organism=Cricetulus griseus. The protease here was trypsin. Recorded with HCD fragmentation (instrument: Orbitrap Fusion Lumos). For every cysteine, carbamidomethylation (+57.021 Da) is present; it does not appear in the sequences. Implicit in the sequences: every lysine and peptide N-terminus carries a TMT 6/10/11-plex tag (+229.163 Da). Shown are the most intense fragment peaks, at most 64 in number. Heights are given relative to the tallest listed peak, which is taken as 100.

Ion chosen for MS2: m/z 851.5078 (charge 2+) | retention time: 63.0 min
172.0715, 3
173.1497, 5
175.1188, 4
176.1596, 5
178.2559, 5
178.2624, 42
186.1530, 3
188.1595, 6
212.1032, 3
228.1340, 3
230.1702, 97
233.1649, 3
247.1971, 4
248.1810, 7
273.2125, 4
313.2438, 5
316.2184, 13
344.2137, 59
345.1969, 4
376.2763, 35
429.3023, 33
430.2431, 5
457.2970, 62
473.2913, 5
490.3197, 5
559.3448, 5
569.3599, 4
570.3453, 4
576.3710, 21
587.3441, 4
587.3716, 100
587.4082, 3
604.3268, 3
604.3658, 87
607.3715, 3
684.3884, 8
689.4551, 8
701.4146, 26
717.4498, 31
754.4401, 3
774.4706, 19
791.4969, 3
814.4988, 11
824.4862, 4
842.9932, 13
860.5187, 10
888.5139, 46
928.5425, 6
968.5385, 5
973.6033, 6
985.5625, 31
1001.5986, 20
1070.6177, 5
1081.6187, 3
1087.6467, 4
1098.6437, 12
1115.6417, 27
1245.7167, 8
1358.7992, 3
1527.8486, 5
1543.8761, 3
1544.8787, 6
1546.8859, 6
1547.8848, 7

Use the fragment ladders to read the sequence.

Given a precursor m/z of 851.5078 and a charge of 2+, the neutral mass equals 1701.001 Da.

The y series is read from the C-terminus and starts from water plus a proton (19.018):
y1 376.2763: +357.2585 = K(+229.16)
y2 490.3197: +114.0434 = N
y3 587.3716: +97.0519 = P
y4 701.4146: +114.0430 = N
y5 814.4988: +113.0842 = L/I
y6 928.5425: +114.0437 = N
y7 985.5625: +57.0200 = G
y8 1098.6437: +113.0812 = L/I
y9 1245.7167: +147.0730 = F
y10 1358.7992: +113.0825 = L/I
The gap from the last y ion to the whole peptide (MH+) is 343.21, which corresponds to N with the terminal +229.16

b series, read from the N-terminus, beginning at a proton (1.007):
b1 344.2137: +343.2064 = N with the terminal +229.16
b2 457.2970: +113.0833 = L/I
b3 604.3658: +147.0688 = F
b4 717.4498: +113.0840 = L/I
b5 774.4706: +57.0208 = G
b6 888.5139: +114.0433 = N
b7 1001.5986: +113.0847 = L/I
b8 1115.6417: +114.0431 = N
Remaining mass between the last b ion and MH+ - H2O: 568.36 = a stretch of undetermined residues

The spectrum matches NLFIGNLNPNK, whose calculated mass is 1700.998 Da. The mass differences alone cannot distinguish L from I.

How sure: 99%
Peak annotations:
172.0715 int. GN
212.1032 int. NP
228.1340 int. NL
230.1702 tag ion
316.2184 a1+
344.2137 b1+
376.2763 y1+
429.3023 a2+
457.2970 b2+
473.2913 y2-NH3+
490.3197 y2+
569.3599 y3-H2O+
570.3453 y3-NH3+
576.3710 a3+
587.3441 b3-NH3+
587.3716 y3+
604.3658 b3+
684.3884 y4-NH3+
689.4551 a4+
701.4146 y4+
717.4498 b4+
774.4706 b5+
814.4988 y5+
842.9932 p-NH3++
860.5187 a6+
888.5139 b6+
928.5425 y6+
968.5385 y7-NH3+
973.6033 a7+
985.5625 y7+
1001.5986 b7+
1081.6187 y8-NH3+
1087.6467 a8+
1098.6437 y8+
1115.6417 b8+
1245.7167 y9+
1358.7992 y10+